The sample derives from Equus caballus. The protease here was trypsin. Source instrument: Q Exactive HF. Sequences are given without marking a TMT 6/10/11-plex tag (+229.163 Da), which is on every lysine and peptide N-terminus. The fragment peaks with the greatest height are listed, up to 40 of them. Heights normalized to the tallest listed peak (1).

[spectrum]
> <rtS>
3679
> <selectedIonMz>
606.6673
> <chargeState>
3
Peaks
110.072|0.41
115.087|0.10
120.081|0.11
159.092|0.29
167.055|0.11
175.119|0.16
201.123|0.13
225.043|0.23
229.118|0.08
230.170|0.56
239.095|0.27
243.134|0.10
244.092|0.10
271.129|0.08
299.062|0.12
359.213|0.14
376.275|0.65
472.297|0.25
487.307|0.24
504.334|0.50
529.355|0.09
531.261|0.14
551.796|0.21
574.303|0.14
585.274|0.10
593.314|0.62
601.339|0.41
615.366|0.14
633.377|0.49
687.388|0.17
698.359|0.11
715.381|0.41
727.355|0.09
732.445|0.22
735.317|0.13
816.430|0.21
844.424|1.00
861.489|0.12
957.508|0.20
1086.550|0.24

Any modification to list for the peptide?
None.

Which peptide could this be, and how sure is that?
ELENELEVEQK - 99%

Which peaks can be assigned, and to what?
EV-CO internal (201.123), EV internal (229.118), cleaved tag (230.170), LE internal (243.134), EN internal (244.092), b1+ (359.213), y1+ (376.275), b2+ (472.297), y2-NH3+ (487.307), y2+ (504.334), b3+ (601.339), y3-H2O+ (615.366), y3+ (633.377), a4+ (687.388), b4-NH3+ (698.359), b4+ (715.381), y4+ (732.445), a5+ (816.430), b5+ (844.424), y5+ (861.489), b6+ (957.508), b7+ (1086.550)

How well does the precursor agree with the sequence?
m/z calculated: 606.6681. Resulting error: -1.3 ppm.

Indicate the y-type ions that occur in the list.
y1, y2, y3, y4 and y5.

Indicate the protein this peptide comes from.
Myosin-7 (MYH7, Q8MJU9), residues 1821 to 1831 (shared; other genes: 1).

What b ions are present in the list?
b1, b2, b3, b4, b5, b6 and b7.